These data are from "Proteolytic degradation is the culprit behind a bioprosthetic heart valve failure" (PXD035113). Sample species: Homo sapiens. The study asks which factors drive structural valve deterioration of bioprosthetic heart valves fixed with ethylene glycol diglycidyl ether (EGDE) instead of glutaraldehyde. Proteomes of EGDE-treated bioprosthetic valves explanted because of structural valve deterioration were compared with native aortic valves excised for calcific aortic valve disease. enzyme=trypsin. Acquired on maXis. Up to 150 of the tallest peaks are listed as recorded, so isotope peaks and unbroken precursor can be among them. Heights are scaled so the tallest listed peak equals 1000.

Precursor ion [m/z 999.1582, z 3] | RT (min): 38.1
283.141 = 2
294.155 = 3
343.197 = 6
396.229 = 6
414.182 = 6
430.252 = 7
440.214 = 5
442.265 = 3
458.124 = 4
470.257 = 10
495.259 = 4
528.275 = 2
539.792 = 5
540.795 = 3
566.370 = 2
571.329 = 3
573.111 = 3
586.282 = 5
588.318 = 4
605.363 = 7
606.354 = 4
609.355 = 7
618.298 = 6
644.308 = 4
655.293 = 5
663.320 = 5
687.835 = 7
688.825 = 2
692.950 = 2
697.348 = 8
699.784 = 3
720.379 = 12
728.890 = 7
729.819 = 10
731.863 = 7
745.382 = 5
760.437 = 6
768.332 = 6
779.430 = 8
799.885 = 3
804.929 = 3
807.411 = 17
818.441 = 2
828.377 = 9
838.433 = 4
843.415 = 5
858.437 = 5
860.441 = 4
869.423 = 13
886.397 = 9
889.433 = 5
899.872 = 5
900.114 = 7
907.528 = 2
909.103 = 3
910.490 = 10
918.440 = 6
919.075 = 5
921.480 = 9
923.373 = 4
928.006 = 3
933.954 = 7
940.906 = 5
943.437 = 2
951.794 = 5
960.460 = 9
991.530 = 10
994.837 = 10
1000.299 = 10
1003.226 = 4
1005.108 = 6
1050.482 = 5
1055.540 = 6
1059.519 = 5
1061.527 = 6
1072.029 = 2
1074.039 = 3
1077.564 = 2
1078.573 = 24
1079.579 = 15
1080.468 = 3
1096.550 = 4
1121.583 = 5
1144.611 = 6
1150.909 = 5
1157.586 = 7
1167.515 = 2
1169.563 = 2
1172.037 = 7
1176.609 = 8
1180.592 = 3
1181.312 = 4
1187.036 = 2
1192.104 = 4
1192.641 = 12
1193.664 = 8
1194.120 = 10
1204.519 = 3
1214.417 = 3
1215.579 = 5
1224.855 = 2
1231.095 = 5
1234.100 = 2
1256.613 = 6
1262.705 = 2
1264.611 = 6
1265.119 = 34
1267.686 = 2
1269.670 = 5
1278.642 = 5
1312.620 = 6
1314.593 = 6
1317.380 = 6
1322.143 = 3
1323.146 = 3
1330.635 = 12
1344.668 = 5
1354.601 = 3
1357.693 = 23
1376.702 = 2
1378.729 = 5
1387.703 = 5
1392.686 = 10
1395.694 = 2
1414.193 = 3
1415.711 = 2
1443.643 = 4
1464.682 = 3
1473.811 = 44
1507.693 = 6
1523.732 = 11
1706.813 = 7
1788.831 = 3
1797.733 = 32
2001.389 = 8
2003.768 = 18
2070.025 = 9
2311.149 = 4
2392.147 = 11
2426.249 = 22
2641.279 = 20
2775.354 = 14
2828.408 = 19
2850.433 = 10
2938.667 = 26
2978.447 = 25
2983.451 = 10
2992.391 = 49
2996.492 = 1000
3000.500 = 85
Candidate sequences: {"VADALTNAVAHVDDMP[+15.9949]N[-17.0265]ALSALSDLHAHK": "25%", "VADALTNAVAHVDDM[+15.9949]PN[-17.0265]ALSALSDLHAHK": "10%"}
These differ only in where the modification sits.
Precursor neutral mass: 2994.453 Da
Ions assigned for the first candidate:
m/z 605.36: y5
m/z 720.38: y6 +D
m/z 807.41: y7 +S
m/z 991.53: y9 +AL
m/z 1078.57: y10 +S
m/z 539.79: y10 2+
m/z 1262.71: y12 +AL
m/z 2311.15: y22
m/z 1392.69: b14
m/z 1523.73: b15 +M
m/z 2641.28: b26
m/z 838.43: b9-NH3
m/z 1144.61: b12-H2O
m/z 687.84: b14-H2O 2+
m/z 1312.62: b26-NH3 2+
m/z 1079.58: y10 13C